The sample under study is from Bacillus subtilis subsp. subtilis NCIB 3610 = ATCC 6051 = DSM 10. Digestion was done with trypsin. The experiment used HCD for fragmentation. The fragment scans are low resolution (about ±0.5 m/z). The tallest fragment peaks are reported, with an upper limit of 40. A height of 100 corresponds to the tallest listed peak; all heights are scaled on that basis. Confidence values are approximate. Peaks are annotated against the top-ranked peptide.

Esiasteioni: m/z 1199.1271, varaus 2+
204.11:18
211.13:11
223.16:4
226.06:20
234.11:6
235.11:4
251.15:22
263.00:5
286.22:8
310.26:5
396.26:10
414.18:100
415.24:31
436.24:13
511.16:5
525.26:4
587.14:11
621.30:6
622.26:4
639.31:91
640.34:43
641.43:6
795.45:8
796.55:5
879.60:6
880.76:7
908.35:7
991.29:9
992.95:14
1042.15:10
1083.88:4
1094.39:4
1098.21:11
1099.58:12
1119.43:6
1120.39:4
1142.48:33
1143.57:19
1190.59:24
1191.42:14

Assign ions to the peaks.
414.18 y4; 639.31 y6; 640.34 y6 13C; 415.24 y4 13C; 204.11 y2; 992.95 b18(2+); 1099.58 y20(2+); 587.14 b5; 396.26 y4-18; 991.29 b8; 795.45 y8; 908.35 y9; 1119.43 b9; 621.30 y6-18; 525.26 y5-17; 1120.39 b9 13C

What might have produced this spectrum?
AEDRDKFEQALGELGVPQPLGK
ID confidence: confident
Other contenders: -

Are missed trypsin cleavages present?
2, C-terminal to R4 and K6.